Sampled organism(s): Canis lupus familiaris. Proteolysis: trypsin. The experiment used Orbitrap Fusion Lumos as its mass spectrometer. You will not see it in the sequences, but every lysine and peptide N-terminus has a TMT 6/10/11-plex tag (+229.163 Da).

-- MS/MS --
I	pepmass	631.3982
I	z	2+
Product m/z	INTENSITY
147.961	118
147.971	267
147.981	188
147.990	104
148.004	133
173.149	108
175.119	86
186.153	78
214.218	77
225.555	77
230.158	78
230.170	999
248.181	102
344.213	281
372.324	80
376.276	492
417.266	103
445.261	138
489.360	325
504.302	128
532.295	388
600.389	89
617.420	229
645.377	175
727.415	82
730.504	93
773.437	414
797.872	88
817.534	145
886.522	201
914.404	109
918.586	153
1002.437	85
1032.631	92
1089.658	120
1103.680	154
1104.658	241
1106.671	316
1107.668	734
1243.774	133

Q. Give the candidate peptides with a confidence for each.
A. NTSIQLK
Certainty: 99%

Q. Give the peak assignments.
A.
- 230.170: cleaved tag
- 344.213: b1
- 376.276: y1
- 417.266: a2
- 445.261: b2
- 489.360: y2
- 504.302: a3
- 532.295: b3
- 600.389: y3-NH3
- 617.420: y3
- 645.377: b4
- 730.504: y4
- 773.437: b5
- 817.534: y5
- 886.522: b6
- 918.586: y6

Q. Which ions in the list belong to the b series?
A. b1, b2, b3, b4, b5 and b6.

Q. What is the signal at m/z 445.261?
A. The ion at m/z 445.261 is b2, corresponding to the first 2 residues (NT), charge 1+.

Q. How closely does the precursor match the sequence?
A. Using the theoretical m/z of 631.3976, one obtains an error of +0.9 ppm.